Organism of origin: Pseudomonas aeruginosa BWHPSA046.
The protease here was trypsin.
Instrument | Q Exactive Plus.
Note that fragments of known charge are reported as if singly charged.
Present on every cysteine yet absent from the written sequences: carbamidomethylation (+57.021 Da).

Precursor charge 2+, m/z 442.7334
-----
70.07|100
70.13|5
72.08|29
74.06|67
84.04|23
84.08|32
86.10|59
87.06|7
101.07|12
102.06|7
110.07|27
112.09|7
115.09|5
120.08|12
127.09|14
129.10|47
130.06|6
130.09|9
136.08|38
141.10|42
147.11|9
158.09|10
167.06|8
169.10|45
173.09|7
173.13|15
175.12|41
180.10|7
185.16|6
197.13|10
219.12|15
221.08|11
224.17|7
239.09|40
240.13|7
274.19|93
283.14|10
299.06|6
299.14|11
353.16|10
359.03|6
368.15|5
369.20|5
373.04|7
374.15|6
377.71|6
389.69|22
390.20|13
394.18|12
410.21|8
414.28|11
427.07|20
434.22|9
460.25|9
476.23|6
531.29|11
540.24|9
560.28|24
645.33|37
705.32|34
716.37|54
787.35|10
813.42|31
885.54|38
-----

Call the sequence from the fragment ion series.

Precursor at m/z 442.7334 and 2+, hence neutral mass 883.452 Da.

y ions in order from the C-terminus, measured from water plus a proton (19.018):
y1 175.12: +156.10 = R
y2 274.19: +99.07 = V
y 460.25: +186.06 = a gap that could be W, or A + D, or E + G
y 531.29: +71.04 = A
y 645.33: +114.04 = N
y 716.37: +71.04 = A
y 813.42: +97.05 = P
From: last y ion; to: whole peptide (MH+); difference: 71.04 = A

The b-ion series, read from the N-terminus, with a start of 1.007 (one proton):
b2 169.10: +168.09 = a gap that could be A + P
b3 240.13: +71.03 = A

Putting the steps together: APANA<186.06>VR. This is not a full sequence.

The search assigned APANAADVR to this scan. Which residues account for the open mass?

AD weighs 186.064, for the gap of 186.06.
Calculated mass 883.451 Da; observed 883.452 Da.

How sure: 99%
Annotated peaks: 70.07 is immonium P, 72.08 is immonium V, 87.06 is immonium N, 112.09 is immonium R-NH3, 141.10 is a2+, 158.09 is y1-NH3+, 169.10 is b2+, 175.12 is y1+, 240.13 is b3+, 274.19 is y2+, 283.14 is int PAN, 460.25 is y4+, 531.29 is y5+, 540.24 is int PANAAD, 645.33 is y6+, 716.37 is y7+, 813.42 is y8+